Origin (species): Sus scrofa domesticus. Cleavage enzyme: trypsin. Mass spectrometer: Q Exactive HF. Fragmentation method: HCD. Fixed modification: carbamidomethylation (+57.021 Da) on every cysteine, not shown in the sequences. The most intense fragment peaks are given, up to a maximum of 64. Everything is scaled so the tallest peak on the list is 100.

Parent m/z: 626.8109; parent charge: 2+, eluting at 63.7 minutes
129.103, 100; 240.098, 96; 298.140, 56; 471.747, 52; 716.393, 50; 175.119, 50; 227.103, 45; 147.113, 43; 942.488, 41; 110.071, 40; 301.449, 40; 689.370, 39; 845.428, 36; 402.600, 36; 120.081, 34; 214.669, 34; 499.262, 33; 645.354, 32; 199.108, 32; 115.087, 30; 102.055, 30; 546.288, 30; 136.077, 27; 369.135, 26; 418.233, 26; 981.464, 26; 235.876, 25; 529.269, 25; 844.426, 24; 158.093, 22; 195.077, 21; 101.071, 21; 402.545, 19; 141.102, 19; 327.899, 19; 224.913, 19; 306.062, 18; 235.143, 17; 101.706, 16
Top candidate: [Gln->pyro-Glu]-QQAPEAVQAEAK (99%)
Modified residues: cyclisation to pyroglutamate on the N-terminus
Elemental formula: C53H85N15O20
Explained intensity: 46%
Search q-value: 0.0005
Assignments: imm(Q) (101.071) | imm(E) (102.055) | y1-H2O (129.103) | y1 (147.113) | b2 (240.098) | internal APE (298.140) | y4 (418.233) | y9++ (471.747) | y5 (546.288) | y6 (645.354) | y7 (716.393) | y8 (845.428) | y9 (942.488)